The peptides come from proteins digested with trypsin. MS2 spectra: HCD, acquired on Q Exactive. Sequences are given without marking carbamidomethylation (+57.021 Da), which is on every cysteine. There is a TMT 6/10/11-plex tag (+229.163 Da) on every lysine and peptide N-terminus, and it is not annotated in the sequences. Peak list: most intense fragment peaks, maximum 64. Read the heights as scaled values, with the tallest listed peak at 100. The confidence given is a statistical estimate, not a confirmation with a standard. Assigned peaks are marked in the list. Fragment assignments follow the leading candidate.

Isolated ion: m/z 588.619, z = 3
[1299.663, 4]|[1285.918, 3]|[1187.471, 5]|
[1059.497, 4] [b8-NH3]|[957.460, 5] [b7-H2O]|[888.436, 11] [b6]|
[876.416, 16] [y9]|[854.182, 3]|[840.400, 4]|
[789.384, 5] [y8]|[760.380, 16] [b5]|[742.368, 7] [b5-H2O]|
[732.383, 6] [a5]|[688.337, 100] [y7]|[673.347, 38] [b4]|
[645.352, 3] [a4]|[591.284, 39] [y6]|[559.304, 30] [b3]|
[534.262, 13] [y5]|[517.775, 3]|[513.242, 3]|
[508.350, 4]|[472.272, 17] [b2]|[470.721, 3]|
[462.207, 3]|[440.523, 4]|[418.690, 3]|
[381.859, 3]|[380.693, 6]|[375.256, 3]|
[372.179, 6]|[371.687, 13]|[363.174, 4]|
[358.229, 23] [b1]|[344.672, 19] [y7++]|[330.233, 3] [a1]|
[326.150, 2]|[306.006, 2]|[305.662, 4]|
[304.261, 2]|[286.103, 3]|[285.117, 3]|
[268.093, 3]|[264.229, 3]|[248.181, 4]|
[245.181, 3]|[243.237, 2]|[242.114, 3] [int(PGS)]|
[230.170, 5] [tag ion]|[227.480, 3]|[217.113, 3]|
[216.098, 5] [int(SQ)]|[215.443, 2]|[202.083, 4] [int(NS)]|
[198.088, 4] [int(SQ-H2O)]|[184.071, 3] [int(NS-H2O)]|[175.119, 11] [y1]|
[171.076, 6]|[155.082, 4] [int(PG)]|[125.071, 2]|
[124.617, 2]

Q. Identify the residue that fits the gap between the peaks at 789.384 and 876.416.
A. Gap 87.032: serine (S), residue mass 87.032.

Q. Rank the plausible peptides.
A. QNSNSQSTPGSSGQR
Assignment confidence: secure, 99%

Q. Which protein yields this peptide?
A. Nuclear envelope pore membrane protein POM 121 (POM121, Q96HA1), residues 490 to 504; number of other genes with the same peptide: 2.

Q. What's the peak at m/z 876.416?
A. The peak at m/z 876.416 comes from y9, that is, the last 9 residues (STPGSSGQR), charge 1+.